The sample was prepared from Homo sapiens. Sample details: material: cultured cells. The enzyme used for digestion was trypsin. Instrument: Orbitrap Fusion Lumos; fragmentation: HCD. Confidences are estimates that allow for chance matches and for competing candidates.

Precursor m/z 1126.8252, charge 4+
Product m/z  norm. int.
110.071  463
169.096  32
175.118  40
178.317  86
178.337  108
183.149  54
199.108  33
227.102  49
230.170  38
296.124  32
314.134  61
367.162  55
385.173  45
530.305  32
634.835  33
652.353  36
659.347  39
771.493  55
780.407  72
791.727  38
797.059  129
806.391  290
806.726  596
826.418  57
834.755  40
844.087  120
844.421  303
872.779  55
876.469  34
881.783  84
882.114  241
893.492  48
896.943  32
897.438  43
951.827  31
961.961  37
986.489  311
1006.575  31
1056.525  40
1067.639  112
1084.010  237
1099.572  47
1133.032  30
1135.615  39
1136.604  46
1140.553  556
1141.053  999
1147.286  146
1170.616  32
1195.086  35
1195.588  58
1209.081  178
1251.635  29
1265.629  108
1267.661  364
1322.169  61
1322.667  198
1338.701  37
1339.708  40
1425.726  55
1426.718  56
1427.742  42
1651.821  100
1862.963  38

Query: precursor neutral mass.
Mass (neutral) 4503.272 Da, computed as (m/z − 1.00728) × 4.

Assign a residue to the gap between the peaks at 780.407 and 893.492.
Observed 113.085, residue mass 113.084, matched to leucine or isoleucine (L/I).

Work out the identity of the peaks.
- 175.118: y1
- 530.305: y4
- 659.347: y5
- 986.489: y8
- 1099.572: y9
- 1170.616: y10
- 1267.661: y11
- 1338.701: y12
- 1425.726: y13
- 1651.821: y15
- 826.418: y15^2
- 1862.963: y33^2
- 652.353: b4
- 780.407: b5
- 893.492: b6
- 1006.575: b7
- 1135.615: b8
- 896.943: b13^2
- 1084.010: b17^2
- 1140.553: b18^2
- 1209.081: b19^2
- 806.391: b19^3
- 1265.629: b20^2
- 844.087: b20^3
- 1322.169: b21^2
- 881.783: b21^3
- 951.827: b23^3
- 876.469: b6-NH3
- 169.096: int AP
- 199.108: int PT
- 227.102: int PE
- 296.124: int PES-H2O
- 314.134: int PES
- 385.173: int PESA
- 110.071: immonium H
- 230.170: whole tag
- 806.726: b19^3+i
- 844.421: b20^3+i
- 882.114: b21^3+i
- 897.438: b13^2+i
- 1141.053: b18^2+i
- 1339.708: y12+i
- 1426.718: y13+i

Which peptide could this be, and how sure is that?
(tmt)-TSYAQLLEEC(cam)PRDETSGLHLLPLPESAPALPTEEQVQR
Probability correct: 0.99

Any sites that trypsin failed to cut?
The number of missed sites is 1: after R12.

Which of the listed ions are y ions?
y1, y4, y5, y8, y9, y10, y11, y12, y13, y15 and y33.